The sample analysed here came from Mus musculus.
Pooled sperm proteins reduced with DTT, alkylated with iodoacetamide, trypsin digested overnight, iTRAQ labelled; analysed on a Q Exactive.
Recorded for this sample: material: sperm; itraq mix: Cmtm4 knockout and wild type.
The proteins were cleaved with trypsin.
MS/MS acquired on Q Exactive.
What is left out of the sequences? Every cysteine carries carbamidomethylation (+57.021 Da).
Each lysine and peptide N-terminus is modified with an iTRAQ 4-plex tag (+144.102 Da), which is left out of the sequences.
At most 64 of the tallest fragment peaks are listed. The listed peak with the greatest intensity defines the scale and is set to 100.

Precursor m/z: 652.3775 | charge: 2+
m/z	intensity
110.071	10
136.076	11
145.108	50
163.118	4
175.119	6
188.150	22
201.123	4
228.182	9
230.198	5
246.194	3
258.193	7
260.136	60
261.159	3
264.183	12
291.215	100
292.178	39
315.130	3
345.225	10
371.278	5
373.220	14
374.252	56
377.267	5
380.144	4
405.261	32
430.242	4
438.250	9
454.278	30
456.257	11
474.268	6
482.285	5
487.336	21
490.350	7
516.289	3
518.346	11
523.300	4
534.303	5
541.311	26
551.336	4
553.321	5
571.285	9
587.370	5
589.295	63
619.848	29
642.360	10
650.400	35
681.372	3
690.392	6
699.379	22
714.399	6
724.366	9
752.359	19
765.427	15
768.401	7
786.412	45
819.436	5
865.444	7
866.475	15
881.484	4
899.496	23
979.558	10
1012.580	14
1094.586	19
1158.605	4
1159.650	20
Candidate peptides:
* FLLSGTSYK (confidence 0.99)
Modifications: only the fixed ones; Monoisotopic mass: 1302.7427 Da; Precursor mass error: -1.7 ppm; Share of listed intensity explained: 45%; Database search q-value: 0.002; Cleavage: one end was not made by the enzyme; Stretches of unproven order: none
Assigned peaks:
* 136.076 = immonium Y
* 145.108 = whole tag
* 264.183 = a_1
* 291.215 = y_1
* 292.178 = b_1
* 377.267 = a_2
* 405.261 = b_2
* 454.278 = y_2
* 490.350 = a_3
* 518.346 = b_3
* 523.300 = y_3-H2O
* 541.311 = y_3
* 587.370 = b_4-H2O
* 642.360 = y_4
* 681.372 = y_5-H2O
* 699.379 = y_5
* 768.401 = y_6-H2O
* 786.412 = y_6
* 881.484 = y_7-H2O
* 899.496 = y_7
* 1012.580 = y_8